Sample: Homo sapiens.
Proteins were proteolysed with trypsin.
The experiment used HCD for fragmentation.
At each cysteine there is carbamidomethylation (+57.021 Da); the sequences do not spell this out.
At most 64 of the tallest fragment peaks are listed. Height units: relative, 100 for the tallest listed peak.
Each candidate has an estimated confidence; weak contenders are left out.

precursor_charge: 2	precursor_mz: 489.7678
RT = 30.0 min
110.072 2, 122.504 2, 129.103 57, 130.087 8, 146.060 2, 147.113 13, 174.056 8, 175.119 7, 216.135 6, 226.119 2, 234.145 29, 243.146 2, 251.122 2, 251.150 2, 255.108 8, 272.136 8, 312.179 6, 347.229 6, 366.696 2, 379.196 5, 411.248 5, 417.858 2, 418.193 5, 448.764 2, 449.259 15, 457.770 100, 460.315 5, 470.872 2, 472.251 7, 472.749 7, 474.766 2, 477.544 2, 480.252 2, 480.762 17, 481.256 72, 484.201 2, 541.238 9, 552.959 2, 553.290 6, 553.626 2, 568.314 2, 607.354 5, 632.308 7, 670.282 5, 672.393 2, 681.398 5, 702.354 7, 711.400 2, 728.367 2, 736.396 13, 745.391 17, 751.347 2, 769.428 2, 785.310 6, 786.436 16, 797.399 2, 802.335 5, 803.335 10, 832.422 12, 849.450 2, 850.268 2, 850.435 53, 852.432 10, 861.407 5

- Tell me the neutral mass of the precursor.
  Computed: 977.521 Da. Method: (m/z − 1.00728) × 2.

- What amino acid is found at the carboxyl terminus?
  Lysine, i.e. K.

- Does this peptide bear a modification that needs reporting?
  The answer is yes: oxidation on M4.

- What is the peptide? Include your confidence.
  KNEM[Oxidation]LLSK, probability 0.99

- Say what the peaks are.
  129.103: y1-H2O, 130.087: y1-NH3, 147.113: y1, 216.135: y2-H2O, 226.119: b2-NH3, 234.145: y2, 243.146: b2, 347.229: y3, 457.770: p-CH4SO++, 460.315: y4, 480.762: p-H2O++, 481.256: p-NH3++, 568.314: b5-CH4SO, 607.354: y5, 632.308: b5, 672.393: y6-CH4SO, 681.398: b6-CH4SO, 728.367: b6-NH3, 736.396: y6, 745.391: b6, 786.436: y7-CH4SO, 832.422: b7, 850.435: y7

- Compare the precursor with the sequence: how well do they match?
  By calculation the m/z is 489.7681, which means an error of -0.5 ppm.

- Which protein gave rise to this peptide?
  Coiled-coil domain-containing protein 93 (CCDC93, Q567U6), residues 618 to 625.

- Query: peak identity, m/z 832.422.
  The identity of the m/z 832.422 peak is b7: the first 7 residues (KNEMLLS), charge 1+.